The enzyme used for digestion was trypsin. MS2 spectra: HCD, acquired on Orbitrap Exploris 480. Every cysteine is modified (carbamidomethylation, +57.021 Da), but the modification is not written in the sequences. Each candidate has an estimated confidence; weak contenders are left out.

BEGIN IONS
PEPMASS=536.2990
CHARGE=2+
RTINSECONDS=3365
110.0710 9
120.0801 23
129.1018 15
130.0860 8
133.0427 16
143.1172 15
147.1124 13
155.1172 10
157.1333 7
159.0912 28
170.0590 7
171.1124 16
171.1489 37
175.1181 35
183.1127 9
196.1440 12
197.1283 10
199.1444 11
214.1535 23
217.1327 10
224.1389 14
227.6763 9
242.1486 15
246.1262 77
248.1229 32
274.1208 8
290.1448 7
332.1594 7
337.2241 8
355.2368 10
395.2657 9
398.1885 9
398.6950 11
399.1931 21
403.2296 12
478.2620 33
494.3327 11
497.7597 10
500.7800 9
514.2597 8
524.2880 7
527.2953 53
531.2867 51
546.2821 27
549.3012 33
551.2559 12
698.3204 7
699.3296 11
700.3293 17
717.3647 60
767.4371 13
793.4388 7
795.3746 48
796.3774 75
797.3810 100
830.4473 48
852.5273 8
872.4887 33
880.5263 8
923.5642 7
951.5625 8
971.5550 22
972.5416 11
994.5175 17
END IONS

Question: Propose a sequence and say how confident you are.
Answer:
1) QLLWQIDR: 0.99

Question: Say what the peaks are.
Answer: 175.12 y1; 290.14 y2; 403.23 y3; 531.29 y4; 717.36 y5; 830.45 y6; 242.15 b2; 355.24 b3; 514.26 y4-NH3; 224.14 b2-H2O; 337.22 b3-H2O; 524.29 b4-NH3; 214.15 a2; 527.30 precursor-H2O(2+); 159.09 imm. W

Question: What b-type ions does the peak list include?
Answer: b2 and b3.

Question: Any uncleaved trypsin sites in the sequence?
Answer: No.

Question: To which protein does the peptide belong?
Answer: Heat shock 70 kDa protein 4 (HSPA4, P34932), residues 584 to 591.

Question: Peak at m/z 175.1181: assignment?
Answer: The peak at m/z 175.1181 is y1: the last residue (R), charge 1+.